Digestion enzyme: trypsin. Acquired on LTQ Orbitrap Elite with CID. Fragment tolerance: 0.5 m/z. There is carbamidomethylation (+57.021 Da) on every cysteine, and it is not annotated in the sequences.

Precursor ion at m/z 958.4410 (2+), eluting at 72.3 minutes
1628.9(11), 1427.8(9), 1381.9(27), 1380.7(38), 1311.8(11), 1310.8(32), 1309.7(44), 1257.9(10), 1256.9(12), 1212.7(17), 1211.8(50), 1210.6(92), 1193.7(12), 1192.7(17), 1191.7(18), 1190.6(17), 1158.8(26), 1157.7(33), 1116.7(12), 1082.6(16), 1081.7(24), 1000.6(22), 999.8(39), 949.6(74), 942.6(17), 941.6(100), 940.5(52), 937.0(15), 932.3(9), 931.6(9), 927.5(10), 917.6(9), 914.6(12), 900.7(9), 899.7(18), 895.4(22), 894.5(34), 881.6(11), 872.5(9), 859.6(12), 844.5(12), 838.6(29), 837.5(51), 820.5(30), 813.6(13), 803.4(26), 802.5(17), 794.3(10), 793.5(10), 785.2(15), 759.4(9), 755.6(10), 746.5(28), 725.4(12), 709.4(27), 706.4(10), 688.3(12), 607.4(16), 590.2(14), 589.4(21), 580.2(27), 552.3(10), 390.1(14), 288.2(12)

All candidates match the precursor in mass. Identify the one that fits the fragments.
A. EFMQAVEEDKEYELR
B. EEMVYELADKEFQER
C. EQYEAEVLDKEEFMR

EFMQAVEEDKEYELR, choice A. A count of matched b and y ions gives 12 for A, 3 for B and 0 for C.

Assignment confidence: 99%
Peak assignments: y9 = 1210.6, prec-H2O²⁺ = 949.6, y6 = 837.5, y9 iso1 = 1211.8, y10 = 1309.7, y11 = 1380.7, y10 iso1 = 1310.8, y13²⁺ = 820.5, y6 iso1 = 838.6, y5 = 709.4, y4 = 580.2, y8 = 1081.7, b5-H2O = 589.4, b10-NH3 = 1190.6, b5 = 607.4, y8 iso1 = 1082.6, b6-H2O = 688.3, y2 = 288.2, b6 = 706.4